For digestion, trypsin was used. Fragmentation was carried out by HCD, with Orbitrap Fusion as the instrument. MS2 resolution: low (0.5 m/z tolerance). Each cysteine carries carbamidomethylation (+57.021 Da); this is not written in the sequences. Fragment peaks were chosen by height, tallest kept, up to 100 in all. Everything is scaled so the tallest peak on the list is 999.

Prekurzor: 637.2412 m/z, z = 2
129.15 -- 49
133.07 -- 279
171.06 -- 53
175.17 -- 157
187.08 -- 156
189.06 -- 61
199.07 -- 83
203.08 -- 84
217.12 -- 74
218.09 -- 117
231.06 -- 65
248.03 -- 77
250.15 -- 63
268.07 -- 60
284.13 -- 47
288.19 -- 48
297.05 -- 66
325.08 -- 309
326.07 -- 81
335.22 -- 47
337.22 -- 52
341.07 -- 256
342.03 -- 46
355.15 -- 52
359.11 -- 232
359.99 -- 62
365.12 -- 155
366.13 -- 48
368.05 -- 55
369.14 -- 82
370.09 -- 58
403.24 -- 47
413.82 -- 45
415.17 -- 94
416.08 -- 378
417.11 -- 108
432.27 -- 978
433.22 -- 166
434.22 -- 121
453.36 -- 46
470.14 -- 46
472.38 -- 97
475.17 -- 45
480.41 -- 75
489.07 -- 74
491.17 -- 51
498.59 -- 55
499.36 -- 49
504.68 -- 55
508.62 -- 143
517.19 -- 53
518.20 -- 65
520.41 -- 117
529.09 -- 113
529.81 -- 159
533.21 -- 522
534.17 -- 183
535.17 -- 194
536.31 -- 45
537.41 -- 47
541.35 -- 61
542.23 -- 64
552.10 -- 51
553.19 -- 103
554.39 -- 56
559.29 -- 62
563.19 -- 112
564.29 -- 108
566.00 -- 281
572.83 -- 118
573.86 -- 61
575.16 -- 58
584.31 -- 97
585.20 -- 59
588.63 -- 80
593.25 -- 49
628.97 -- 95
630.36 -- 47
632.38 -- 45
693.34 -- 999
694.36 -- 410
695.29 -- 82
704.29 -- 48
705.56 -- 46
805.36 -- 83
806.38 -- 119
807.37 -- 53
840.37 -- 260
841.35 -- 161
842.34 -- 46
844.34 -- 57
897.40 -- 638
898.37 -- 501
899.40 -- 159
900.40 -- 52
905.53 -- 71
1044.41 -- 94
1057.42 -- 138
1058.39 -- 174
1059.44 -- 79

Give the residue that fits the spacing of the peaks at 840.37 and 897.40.
Observed difference: 57.03. Matching residue: glycine (G). Residue mass: 57.02.

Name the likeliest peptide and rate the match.
ESCGFCTPCR
Confidence in the match: 0.99
Also possible: none in contention

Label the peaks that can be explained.
y1 = 175.17; a2 = 189.06; b2-H2O = 199.07; b2 = 217.12; y2 = 335.22; b3-H2O = 359.11; b3-H2O+i = 359.99; y3-NH3 = 415.17; b4-H2O = 416.08; b4-H2O+i = 417.11; y3 = 432.27; y3+i = 433.22; y4 = 533.21; y4+i = 534.17; b5-H2O = 563.19; y9²⁺ = 572.83; y5 = 693.34; y5+i = 694.36; y6 = 840.37; y6+i = 841.35; b7 = 842.34; y7 = 897.40; y8 = 1057.42

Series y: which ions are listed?
y1, y2, y3, y4, y5, y6, y7, y8 and y9.

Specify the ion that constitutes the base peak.
mz=693.34; ion=y5; description=the last 5 residues (CTPCR), charge 1+

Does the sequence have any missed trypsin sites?
None present.

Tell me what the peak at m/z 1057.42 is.
m/z 1057.42, ion y8, the last 8 residues (CGFCTPCR), charge 1+.